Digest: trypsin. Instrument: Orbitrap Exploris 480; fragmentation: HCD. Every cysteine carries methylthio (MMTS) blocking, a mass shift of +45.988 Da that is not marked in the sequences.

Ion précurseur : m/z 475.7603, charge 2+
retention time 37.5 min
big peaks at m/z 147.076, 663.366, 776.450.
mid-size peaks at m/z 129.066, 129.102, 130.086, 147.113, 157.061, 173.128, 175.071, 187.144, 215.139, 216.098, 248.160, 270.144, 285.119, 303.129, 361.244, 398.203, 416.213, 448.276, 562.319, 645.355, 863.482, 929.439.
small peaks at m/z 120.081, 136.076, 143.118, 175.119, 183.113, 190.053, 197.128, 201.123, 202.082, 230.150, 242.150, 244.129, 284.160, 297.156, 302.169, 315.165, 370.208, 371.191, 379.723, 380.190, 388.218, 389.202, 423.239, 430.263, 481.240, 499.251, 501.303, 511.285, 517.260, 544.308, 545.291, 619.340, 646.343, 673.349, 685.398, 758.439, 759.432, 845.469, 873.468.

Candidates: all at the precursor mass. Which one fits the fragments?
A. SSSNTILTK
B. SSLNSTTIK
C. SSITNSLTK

The answer is C, SSITNSLTK.

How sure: 99%
Ion assignments: y6 663.366, a2 147.076, y7 776.450, b2 175.071, int. SI-CO 173.128, y2 248.160, y5 562.319, y4 448.276, b3-H2O 270.144, y1 147.113, int. TNS 303.129, y1-H2O 129.102, int. SITN 416.213, int. IT 215.139, y6-H2O 645.355, int. TN 216.098, int. TNS-H2O 285.119, y3 361.244, y8 863.482, b2-H2O 157.061, y1-NH3 130.086, int. IT-CO 187.144, int. SI 201.123, y2-H2O 230.150, y6-NH3 646.343, b4-H2O 371.191, y7-H2O 758.439, int. NS 202.082, int. SIT 302.169, y5-NH3 545.291, int. NSL 315.165, y8-H2O^2 423.239, y8-H2O 845.469, y4-H2O 430.263, int. IT-H2O 197.128, int. SIT-H2O 284.160, int. SI-H2O 183.113, y7-H2O^2 379.723, int. NSL-H2O 297.156, y5-H2O 544.308, b4 389.202